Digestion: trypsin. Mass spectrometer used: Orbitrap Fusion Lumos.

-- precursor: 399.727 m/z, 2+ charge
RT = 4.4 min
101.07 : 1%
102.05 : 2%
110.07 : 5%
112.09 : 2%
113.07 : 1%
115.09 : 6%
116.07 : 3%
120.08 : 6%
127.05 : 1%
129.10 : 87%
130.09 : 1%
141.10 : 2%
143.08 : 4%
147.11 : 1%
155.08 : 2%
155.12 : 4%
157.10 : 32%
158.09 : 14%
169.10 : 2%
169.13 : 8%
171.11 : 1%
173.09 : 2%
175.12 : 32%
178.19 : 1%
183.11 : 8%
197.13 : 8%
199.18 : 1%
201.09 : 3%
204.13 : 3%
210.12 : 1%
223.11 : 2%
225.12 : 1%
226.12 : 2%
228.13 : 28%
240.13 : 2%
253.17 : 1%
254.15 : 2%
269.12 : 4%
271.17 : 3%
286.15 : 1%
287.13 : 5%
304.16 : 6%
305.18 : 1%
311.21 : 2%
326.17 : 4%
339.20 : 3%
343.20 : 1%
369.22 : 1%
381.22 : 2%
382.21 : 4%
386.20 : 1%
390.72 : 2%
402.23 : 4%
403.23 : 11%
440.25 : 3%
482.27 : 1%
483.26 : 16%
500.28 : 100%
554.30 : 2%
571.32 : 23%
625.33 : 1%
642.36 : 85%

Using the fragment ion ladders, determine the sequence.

In neutral form, the 2+ precursor at m/z 399.727 has a mass of 797.439 Da.

y ladder as read from the C-terminus, with water plus a proton (19.018) as the base:
y1 175.12: +156.10 = R
y2 304.16: +129.04 = E
y3 403.23: +99.07 = V
y4 500.28: +97.05 = P
y5 571.32: +71.04 = A
y6 642.36: +71.04 = A
Delta mass, final y ion to intact peptide (MH+): 156.09 = possibly R, or G + V (order not shown)

Start at 1.007 (a proton) and follow the b series from the N-terminus:
b ion 157.10: +156.09 = possibly R, or G + V (order not shown)
b ion 228.13: +71.03 = A

What the steps support is <156.09>AAPVER; they leave the rest open.

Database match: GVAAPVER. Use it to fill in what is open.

- GV: calculated 156.090, observed 156.09
The peptide's calculated mass is 797.440 Da.

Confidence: 0.99
Assignments:
ion	m/z
imm. E	102.05
imm. R-NH3	112.09
int(AA-CO)	115.09
a_2	129.10
int(AP-CO)	141.10
int(AA)	143.08
b_2	157.10
y_1-NH3	158.09
int(AP)	169.10
int(PV-CO)	169.13
int(VA)	171.11
y_1	175.12
int(PV)	197.13
b_3-H2O	210.12
b_3	228.13
int(AAP)	240.13
y_2-H2O	286.15
y_2-NH3	287.13
y_2	304.16
int(PVE)	326.17
int(VAAP)	339.20
y_3-NH3	386.20
precursor-H2O^2+	390.72
y_3	403.23
y_4-H2O	482.27
y_4-NH3	483.26
y_4	500.28
y_5-NH3	554.30
y_5	571.32
y_6-NH3	625.33
y_6	642.36